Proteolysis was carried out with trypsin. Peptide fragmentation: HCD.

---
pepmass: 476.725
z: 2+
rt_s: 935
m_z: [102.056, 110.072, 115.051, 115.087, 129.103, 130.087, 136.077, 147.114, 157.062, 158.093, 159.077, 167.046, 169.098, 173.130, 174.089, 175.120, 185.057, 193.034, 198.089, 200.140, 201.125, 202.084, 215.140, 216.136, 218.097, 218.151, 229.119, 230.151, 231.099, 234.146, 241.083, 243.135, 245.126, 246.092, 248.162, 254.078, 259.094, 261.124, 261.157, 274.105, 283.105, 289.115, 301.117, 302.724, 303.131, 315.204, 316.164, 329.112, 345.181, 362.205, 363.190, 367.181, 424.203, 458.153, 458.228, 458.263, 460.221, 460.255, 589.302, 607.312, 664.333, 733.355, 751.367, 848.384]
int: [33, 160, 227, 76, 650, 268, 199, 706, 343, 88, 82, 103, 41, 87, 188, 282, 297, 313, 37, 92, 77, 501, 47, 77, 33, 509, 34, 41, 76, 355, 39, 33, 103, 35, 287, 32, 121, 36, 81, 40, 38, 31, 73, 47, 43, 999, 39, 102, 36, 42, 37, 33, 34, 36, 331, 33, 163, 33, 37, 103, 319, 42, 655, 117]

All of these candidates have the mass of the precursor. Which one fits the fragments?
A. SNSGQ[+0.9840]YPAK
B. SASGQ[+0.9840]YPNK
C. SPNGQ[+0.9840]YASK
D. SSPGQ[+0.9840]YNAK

Result: A, SNSGQ[+0.9840]YPAK. For the b and y ions, the match counts are 8 for A, 4 for B, 2 for C and 2 for D.

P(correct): 99%
Matched peaks:
315.204 y3
147.114 y1
751.367 y7
129.103 y1-H2O
218.151 y2
202.084 b2
664.333 y6
185.057 b2-NH3
130.087 y1-NH3
136.077 Y immonium
174.089 a2
848.384 y8-NH3
607.312 y5
329.112 b4-NH3
200.140 y2-H2O
201.125 y2-NH3
733.355 y7-H2O
169.098 internal-PA
274.105 internal-SGQ[+0.9840]
261.124 a3
458.153 b5-NH3
424.203 y8-H2O²⁺
367.181 y7-H2O²⁺
460.255 y4-H2O
289.115 b3